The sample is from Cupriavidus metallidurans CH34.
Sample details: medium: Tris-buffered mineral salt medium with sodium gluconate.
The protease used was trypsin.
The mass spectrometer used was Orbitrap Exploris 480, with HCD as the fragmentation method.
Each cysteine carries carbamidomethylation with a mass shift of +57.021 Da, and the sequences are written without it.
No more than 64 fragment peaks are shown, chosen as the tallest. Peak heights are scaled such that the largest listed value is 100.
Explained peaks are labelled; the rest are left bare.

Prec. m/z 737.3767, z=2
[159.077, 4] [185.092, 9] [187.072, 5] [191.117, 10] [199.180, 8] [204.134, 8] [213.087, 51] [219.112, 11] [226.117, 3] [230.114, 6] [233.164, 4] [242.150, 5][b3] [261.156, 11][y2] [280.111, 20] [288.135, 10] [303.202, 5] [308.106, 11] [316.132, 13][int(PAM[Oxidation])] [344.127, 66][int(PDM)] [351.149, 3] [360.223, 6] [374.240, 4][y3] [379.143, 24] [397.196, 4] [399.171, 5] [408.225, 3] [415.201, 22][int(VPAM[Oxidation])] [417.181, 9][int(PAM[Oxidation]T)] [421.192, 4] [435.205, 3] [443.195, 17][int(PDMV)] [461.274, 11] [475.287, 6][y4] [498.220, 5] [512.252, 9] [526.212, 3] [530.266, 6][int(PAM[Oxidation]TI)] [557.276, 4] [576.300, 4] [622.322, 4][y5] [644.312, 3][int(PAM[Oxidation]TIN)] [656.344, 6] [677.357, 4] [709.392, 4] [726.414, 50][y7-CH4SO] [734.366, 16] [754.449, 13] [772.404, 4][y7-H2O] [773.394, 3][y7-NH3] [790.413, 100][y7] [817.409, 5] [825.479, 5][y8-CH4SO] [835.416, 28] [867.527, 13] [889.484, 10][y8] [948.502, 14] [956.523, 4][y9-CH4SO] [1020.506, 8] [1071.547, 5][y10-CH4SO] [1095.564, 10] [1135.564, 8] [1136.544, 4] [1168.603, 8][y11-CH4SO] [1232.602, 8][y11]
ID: AGLPDMVPAM[Oxidation]TINK
P(correct): 99%
Mods: oxidation on M10
Elemental formula: C63H108N16O20S2
Calculated monoisotopic mass: 1472.7367 Da
Precursor error: +1.4 ppm
Share of listed intensity explained: 48%
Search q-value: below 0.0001
Protein match: Acetyl-CoA acetyltransferase (Acetoacetyl-CoA thiolase) (phaA, Q1LNN6)
Protein positions: 73-86
Probable second peptide in the scan: FACFITGTDTGVGK, charge 2, m/z 737.35; its peaks: y2 (204.134) | b2 (219.112) | y3 (303.202) | y4 (360.223) | b3 (379.143) | y5 (461.274) | b4 (526.212) | y6 (576.300) | y8 (734.366) | y9 (835.416) | y10 (948.502) | y11 (1095.564)